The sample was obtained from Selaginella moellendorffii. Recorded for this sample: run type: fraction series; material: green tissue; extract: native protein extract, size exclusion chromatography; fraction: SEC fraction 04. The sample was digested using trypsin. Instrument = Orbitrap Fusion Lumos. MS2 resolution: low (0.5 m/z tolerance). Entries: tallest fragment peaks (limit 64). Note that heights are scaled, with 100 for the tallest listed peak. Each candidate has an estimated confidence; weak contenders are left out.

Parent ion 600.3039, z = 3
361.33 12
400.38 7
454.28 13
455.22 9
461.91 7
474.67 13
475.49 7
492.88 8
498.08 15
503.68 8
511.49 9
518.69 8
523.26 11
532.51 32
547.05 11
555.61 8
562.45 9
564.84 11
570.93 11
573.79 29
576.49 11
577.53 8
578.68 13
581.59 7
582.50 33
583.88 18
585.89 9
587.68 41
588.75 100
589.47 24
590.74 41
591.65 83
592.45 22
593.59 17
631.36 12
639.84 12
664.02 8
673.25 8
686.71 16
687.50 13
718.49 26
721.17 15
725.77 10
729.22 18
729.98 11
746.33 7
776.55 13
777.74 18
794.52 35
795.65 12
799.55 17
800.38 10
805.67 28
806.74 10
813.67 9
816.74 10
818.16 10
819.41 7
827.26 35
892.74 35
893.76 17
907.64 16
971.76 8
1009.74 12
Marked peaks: 718.49 y6; 805.67 y7 +S; 892.74 y8 +S; 503.68 y9²⁺ +I; 631.36 b5; 794.52 b6 +Y; 907.64 b7 +I; 498.08 b8²⁺ +S; 721.17 b12²⁺; 777.74 b13²⁺ +L; 827.26 b14²⁺ +V; 776.55 b6-H2O; 532.51 b9-H2O²⁺; 795.65 b6 13C; 806.74 y7 13C; 893.76 y8 13C
Interpretation: RSEEEYISSLMDLVK (probable)
Modifications: none; Elemental formula: C77H127N19O28S; Calculated monoisotopic mass: 1797.8819 Da; Measured neutral mass: 1797.890 Da; Residues the ladder does not order: R1-E5, L10-D12